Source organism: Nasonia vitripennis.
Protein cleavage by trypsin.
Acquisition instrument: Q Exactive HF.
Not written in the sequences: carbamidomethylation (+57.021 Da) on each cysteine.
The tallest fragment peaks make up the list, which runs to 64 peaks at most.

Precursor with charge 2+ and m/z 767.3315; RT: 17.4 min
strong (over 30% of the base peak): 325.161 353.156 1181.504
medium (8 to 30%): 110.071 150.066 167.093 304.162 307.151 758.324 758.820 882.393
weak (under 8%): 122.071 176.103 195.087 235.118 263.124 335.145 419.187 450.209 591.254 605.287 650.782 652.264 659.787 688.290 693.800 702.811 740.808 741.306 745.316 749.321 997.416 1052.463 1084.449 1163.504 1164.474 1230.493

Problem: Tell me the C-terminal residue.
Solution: E, glutamate.

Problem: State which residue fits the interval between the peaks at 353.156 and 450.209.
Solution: Observed 97.053, residue mass 97.053, matched to proline (P).

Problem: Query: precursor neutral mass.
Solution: 1532.648 Da, from (m/z − 1.00728) × 2.

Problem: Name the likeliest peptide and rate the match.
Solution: GTGHPSDNYSVDRE
Chance of being right: 0.99
Not ruled out: nothing close

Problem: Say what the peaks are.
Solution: 110.071 immonium H | 167.093 internal GH-CO | 195.087 internal GH | 235.118 internal HP | 304.162 y2 | 325.161 a4 | 335.145 b4-H2O | 353.156 b4 | 419.187 y3 | 450.209 b5 | 591.254 y10++ | 605.287 y5 | 650.782 y11-H2O++ | 652.264 b7 | 659.787 y11++ | 688.290 y12++ | 693.800 b13++ | 758.324 parent-H2O++ | 758.820 parent-NH3++ | 882.393 y7 | 997.416 y8 | 1084.449 y9 | 1163.504 y10-H2O | 1164.474 y10-NH3 | 1181.504 y10 | 1230.493 b12

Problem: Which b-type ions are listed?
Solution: b4, b5, b7, b12 and b13.

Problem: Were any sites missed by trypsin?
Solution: Missed sites: 1, after R13.